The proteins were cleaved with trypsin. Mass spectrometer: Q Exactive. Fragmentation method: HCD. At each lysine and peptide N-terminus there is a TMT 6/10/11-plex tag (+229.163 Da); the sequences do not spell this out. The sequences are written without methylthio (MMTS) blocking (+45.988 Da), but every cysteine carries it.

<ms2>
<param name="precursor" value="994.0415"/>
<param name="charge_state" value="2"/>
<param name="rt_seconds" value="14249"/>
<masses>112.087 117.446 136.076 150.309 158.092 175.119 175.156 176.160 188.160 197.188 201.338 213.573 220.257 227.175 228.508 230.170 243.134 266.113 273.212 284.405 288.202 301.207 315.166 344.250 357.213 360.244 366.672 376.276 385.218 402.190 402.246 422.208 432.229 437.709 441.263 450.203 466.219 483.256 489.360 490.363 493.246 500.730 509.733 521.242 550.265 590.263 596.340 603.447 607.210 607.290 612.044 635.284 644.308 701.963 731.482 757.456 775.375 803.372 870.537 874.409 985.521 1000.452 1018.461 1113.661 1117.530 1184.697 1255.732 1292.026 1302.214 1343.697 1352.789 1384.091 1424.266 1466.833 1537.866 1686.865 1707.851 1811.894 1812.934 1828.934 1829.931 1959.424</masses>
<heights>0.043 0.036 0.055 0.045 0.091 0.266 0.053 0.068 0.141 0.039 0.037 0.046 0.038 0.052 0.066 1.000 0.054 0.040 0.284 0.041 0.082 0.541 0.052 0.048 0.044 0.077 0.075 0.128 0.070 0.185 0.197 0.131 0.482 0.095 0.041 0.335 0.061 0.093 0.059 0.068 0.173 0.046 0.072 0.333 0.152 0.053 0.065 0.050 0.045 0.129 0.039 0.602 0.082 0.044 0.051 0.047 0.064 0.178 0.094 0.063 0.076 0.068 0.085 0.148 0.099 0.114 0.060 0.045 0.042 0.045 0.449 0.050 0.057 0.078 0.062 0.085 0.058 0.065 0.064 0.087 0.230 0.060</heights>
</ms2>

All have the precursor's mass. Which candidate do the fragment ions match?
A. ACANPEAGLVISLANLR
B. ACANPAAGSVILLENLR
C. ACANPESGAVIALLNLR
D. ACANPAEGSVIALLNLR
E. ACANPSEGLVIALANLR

Candidate B, ACANPAAGSVILLENLR.

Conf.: 99%
Ion assignments: 230.170 intact tag, 635.284 b(4), 301.207 b(1), 1352.789 y(13), 450.203 b(2), 521.242 b(3), 273.212 a(1), 175.119 y(1), 402.246 y(3), 803.372 b(6), 493.246 a(3), 1113.661 y(10), 422.208 a(2), 607.290 a(4), 1184.697 y(11), 1117.530 b(10), 870.537 y(7), 483.256 PAAGSV internal, 158.092 y(1)-NH3, 1686.865 y(16), 1018.461 b(9), 288.202 y(2), 1466.833 y(14), 985.521 p-NH3^2, 385.218 y(3)-NH3, 1000.452 b(9)-H2O, 775.375 a(6), 874.409 b(7), 1537.866 y(15), 1255.732 y(12), 243.134 LE internal, 315.166 AGSV internal, 227.175 IL internal, 757.456 y(6), 1343.697 b(12), 357.213 GSVI internal, 112.087 imm. R-NH3